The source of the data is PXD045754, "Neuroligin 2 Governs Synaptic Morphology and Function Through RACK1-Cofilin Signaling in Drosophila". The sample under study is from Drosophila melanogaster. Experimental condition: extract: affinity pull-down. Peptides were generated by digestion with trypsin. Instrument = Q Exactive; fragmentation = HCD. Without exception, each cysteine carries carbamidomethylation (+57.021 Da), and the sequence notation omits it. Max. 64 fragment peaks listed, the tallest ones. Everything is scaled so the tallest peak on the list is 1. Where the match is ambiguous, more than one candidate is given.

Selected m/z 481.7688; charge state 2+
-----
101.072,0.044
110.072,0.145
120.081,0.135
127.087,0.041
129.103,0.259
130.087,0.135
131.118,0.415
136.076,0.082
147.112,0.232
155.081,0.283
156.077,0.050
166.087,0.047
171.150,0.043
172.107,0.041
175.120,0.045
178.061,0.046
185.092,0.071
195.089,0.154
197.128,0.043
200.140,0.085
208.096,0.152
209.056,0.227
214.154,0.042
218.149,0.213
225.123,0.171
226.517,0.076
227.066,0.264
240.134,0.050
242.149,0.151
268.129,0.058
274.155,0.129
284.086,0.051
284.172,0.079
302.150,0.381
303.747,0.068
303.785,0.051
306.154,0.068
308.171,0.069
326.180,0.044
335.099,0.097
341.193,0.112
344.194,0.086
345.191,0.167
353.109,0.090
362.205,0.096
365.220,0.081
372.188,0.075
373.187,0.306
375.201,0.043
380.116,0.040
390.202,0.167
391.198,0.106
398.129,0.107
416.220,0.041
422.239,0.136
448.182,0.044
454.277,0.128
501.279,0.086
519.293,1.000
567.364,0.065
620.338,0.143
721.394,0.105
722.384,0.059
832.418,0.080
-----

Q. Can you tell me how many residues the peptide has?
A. A total of 9 residues.

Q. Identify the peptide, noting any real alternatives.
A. IQTTPGFAK (confident)

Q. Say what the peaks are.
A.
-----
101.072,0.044 [imm Q]
110.072,0.145 [none]
120.081,0.135 [imm F]
127.087,0.041 [none]
129.103,0.259 [y1-H2O]
130.087,0.135 [y1-NH3]
131.118,0.415 [none]
136.076,0.082 [none]
147.112,0.232 [y1]
155.081,0.283 [none]
156.077,0.050 [none]
166.087,0.047 [none]
171.150,0.043 [none]
172.107,0.041 [none]
175.120,0.045 [none]
178.061,0.046 [none]
185.092,0.071 [none]
195.089,0.154 [none]
197.128,0.043 [none]
200.140,0.085 [y2-H2O]
208.096,0.152 [none]
209.056,0.227 [none]
214.154,0.042 [a2]
218.149,0.213 [y2]
225.123,0.171 [b2-NH3]
226.517,0.076 [none]
227.066,0.264 [none]
240.134,0.050 [none]
242.149,0.151 [b2]
268.129,0.058 [none]
274.155,0.129 [none]
284.086,0.051 [none]
284.172,0.079 [none]
302.150,0.381 [int PGF]
303.747,0.068 [none]
303.785,0.051 [none]
306.154,0.068 [none]
308.171,0.069 [none]
326.180,0.044 [none]
335.099,0.097 [none]
341.193,0.112 [none]
344.194,0.086 [none]
345.191,0.167 [none]
353.109,0.090 [none]
362.205,0.096 [none]
365.220,0.081 [y3]
372.188,0.075 [none]
373.187,0.306 [int PGFA]
375.201,0.043 [none]
380.116,0.040 [none]
390.202,0.167 [none]
391.198,0.106 [none]
398.129,0.107 [none]
416.220,0.041 [y8-H2O^2]
422.239,0.136 [y4]
448.182,0.044 [none]
454.277,0.128 [none]
501.279,0.086 [none]
519.293,1.000 [y5]
567.364,0.065 [none]
620.338,0.143 [y6]
721.394,0.105 [y7]
722.384,0.059 [none]
832.418,0.080 [y8-NH3]
-----

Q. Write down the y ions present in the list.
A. y1, y2, y3, y4, y5, y6 and y7.